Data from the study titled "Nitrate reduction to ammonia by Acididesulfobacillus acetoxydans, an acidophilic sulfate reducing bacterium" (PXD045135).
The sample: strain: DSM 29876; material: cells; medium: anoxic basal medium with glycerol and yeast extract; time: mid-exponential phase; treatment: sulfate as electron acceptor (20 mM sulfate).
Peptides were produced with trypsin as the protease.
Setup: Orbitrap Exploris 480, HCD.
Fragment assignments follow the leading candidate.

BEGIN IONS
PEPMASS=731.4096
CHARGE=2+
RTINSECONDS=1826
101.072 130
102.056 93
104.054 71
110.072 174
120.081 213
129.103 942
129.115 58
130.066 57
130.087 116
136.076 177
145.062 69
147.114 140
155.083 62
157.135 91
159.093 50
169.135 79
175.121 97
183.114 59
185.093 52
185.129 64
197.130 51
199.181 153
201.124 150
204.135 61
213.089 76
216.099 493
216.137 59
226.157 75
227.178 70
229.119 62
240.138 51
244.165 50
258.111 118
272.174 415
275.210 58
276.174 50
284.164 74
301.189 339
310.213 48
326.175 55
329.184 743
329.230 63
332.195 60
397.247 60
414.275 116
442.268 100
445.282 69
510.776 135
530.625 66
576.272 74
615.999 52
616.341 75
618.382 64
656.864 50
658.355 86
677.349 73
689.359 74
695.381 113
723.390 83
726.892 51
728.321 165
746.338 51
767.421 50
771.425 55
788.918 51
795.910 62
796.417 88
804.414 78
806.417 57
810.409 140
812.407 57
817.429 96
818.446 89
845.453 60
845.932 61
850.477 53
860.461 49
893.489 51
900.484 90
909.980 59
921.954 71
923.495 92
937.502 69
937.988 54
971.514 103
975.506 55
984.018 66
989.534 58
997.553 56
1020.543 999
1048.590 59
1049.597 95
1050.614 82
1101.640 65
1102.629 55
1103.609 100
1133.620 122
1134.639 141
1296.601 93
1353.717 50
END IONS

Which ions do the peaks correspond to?
101.072 (imm. Q); 129.103 (y1-H2O); 130.087 (y1-NH3); 136.076 (imm. Y); 145.062 (b2); 147.114 (y1); 204.135 (y2); 216.099 (b3); 301.189 (a4); 326.175 (int(PLD)); 329.184 (b4); 332.195 (y3); 414.275 (a5); 442.268 (b5); 445.282 (y4); 510.776 (y9^2); 576.272 (int(PLDSY)); 689.359 (int(PLDSYI)); 695.381 (y6); 810.409 (y7); 923.495 (y8); 1020.543 (y9); 1133.620 (y10)

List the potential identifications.
  SGAIIPLDSYIQGK, probability 99%

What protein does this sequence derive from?
Bacterial extracellular solute-binding protein (DEACI_4041, A0A8S0W5J7), residues 115 to 128.